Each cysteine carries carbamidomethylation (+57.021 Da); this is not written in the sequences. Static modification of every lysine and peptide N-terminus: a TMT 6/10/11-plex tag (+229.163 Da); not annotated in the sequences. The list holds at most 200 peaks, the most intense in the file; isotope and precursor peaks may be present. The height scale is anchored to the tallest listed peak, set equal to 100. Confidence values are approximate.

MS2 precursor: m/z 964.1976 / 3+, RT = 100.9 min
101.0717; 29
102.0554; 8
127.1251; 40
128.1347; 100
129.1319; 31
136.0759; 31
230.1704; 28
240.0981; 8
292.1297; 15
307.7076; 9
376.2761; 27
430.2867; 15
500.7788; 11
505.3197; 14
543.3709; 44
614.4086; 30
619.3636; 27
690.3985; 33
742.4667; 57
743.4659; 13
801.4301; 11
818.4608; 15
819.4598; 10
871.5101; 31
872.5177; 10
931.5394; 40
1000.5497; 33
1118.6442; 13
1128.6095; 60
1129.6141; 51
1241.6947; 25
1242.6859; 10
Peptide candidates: {"SILAQEEQIYQLQSVLQANEK": "99%"}
Modifications: only the fixed ones
Elemental formula: C122[13C]8H214N30[15N]2O41
From protein: Fgg protein (fgg, Q7ZVG7)
Location: 119-139
Organism: Danio rerio
Residues whose order the peaks leave open: S1-I2, Y10-V15
Fragment assignments: 101.0717 is imm Q, 102.0554 is imm E, 127.1251 is reporter ion, 128.1347 is reporter ion, 129.1319 is reporter ion, 136.0759 is imm Y, 230.1704 is intact tag, 292.1297 is internal YQ, 376.2761 is y1, 430.2867 is b2, 505.3197 is y2, 543.3709 is b3, 614.4086 is b4, 619.3636 is y3, 690.3985 is y4, 742.4667 is b5, 743.4659 is b5 M+1, 801.4301 is y5-NH3, 818.4608 is y5, 819.4598 is y5 M+1, 871.5101 is b6, 872.5177 is b6 M+1, 931.5394 is y6, 1000.5497 is b7, 1128.6095 is b8, 1129.6141 is b8 M+1, 1241.6947 is b9

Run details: Material from Danio rerio was analysed. Zebrafish were exposed for 21 days to the aromatase inhibitor fadrozole at 0, 0.1, 1 and 10 µg/L in a fish short-term reproduction assay to link aromatase inhibition with reproductive effects. Liver and gonad proteomes of each sex were quantified by TMT-6plex, with the dose groups and replicates pooled into one multiplexed run per tissue. Sample details: material: liver; time: 21 days exposure. The proteins were cleaved with trypsin. Acquisition instrument: Q Exactive.